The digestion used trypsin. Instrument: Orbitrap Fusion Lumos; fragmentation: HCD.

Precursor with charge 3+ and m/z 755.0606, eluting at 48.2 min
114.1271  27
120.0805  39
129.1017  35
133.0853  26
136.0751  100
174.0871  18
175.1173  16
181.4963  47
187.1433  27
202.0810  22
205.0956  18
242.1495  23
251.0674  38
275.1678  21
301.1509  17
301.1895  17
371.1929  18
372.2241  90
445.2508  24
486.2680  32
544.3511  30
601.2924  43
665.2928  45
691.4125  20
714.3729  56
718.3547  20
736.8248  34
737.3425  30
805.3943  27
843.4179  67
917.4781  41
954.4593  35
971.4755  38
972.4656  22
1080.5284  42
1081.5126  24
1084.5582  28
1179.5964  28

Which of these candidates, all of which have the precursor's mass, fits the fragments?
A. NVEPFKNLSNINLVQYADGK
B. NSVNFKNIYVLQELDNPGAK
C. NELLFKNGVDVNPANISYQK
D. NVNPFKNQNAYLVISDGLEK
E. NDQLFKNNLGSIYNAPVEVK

B = NSVNFKNIYVLQELDNPGAK. Matches among the b and y ions: 0 for A, 13 for B, 1 for C, 0 for D and 0 for E.

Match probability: 0.99
Peak labels:
120.08	immonium F
129.10	y1-H2O
136.08	immonium Y
174.09	a2
202.08	b2
242.15	int. LQ
275.17	y3
301.15	b3
371.19	int. LQE
372.22	y4
486.27	y5
601.29	y6
714.37	y7
843.42	y8
917.48	b8
954.46	y9-NH3
971.48	y9
1080.53	b9
1084.56	y10
1179.60	b10